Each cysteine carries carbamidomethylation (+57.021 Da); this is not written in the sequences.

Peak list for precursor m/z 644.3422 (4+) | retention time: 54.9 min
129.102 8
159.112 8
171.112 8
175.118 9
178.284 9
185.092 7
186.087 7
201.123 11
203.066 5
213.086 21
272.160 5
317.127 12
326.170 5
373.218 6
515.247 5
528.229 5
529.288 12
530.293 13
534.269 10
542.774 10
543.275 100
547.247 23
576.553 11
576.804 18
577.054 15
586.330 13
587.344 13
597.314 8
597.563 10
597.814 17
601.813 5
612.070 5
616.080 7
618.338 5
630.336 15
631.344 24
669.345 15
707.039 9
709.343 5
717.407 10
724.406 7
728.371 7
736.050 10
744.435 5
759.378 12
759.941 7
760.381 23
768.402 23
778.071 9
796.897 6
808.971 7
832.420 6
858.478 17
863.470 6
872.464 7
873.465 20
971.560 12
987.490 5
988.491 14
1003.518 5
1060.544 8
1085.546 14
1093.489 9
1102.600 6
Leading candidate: LGTPSLTLQAHSCGINSLHTLPTR (99%)
PTMs: only the fixed ones
Theoretical neutral mass: 2573.3384 Da
Error: +0.5 ppm
Intensity explained: 27%
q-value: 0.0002
From protein: tRNA (34-2'-O)-methyltransferase regulator WDR6 (WDR6, Q9NNW5)
Residues: 969-992
Species: Homo sapiens
Order not shown by the fragments: L1-G2, T7-Q9, S12-L18, T20-L21, P22-T23
Peak assignments: 175.118 y1, 373.218 y3, 587.344 y5, 724.406 y6, 728.371 y13 2+, 796.897 y14 2+, 832.420 y15 2+, 1003.518 y18 2+, 669.345 y18 3+, 707.039 y19 3+, 736.050 y20 3+, 768.402 y21 3+, 576.553 y21 4+, 601.813 y22 4+, 171.112 b2, 272.160 b3, 760.381 b15-NH3 2+, 576.804 y21 4+ isotope, 577.054 y21 4+ 2nd isotope

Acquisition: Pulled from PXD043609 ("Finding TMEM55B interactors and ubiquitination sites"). The sample is from Homo sapiens. Experimental condition: strain: U2OS; material: cells; genotype: overexpression of TMEM55B-GFP; extract: GFP immunoprecipitation, gel bands. Protease: trypsin. How were the spectra acquired? On Orbitrap Fusion Lumos, using HCD.